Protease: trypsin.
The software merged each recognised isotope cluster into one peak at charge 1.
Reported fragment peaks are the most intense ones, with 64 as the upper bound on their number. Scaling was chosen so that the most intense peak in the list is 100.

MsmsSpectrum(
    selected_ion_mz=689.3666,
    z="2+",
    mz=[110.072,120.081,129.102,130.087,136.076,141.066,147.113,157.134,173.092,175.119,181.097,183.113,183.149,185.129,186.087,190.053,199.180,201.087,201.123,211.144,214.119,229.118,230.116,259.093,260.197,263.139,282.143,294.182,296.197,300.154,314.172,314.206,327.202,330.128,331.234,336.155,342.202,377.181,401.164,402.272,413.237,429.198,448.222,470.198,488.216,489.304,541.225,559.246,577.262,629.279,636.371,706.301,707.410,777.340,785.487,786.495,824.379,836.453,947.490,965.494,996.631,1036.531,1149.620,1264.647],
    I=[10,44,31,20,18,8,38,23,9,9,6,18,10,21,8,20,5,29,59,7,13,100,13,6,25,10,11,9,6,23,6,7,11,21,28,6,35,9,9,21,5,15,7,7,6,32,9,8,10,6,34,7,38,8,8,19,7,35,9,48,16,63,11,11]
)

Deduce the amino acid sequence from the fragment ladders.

Precursor m/z = 689.3666, charge = 2+, neutral mass = 1376.719 Da.

y ladder, read from the C-terminal end, beginning with water plus a proton (19.018):
y1 147.113: +128.095 = K
y2 260.197: +113.084 = L/I
y3 331.234: +71.037 = A
y4 402.272: +71.038 = A
y5 489.304: +87.032 = S
y6 636.371: +147.067 = F
y7 707.410: +71.039 = A
y8 836.453: +129.043 = E
y9 965.494: +129.041 = E
y10 1036.531: +71.037 = A
y11 1149.620: +113.089 = L/I
y12 1264.647: +115.027 = D
The last y ion falls 113.08 short of MH+, which corresponds to L/I

Reading from the N-terminal end, the b series starts at a proton (1.007):
b2 229.118: +228.111 = tentatively D + L/I, or E + V, or M + P, order unknown
b3 342.202: +113.084 = L/I
b4 413.237: +71.035 = A

The assignment is IDIAEEAFSAALK, and calculation gives its mass as 1376.719 Da. Telling L from I takes more than these masses.

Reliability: 99%
Ion assignments: 147.113 y1, 260.197 y2, 331.234 y3, 402.272 y4, 489.304 y5, 636.371 y6, 707.410 y7, 836.453 y8, 965.494 y9, 1036.531 y10, 1149.620 y11, 1264.647 y12, 229.118 b2, 342.202 b3, 413.237 b4, 129.102 y1-H2O, 130.087 y1-NH3, 947.490 y9-H2O, 201.123 a2, 314.206 a3, 157.134 int. IA-CO, 173.092 int. AE-CO, 185.129 int. IA, 201.087 int. AE, 259.093 int. EE, 300.154 int. DIA, 314.172 int. IAE, 330.128 int. AEE, 377.181 int. AFSA, 401.164 int. AEEA, 429.198 int. DIAE, 120.081 imm. F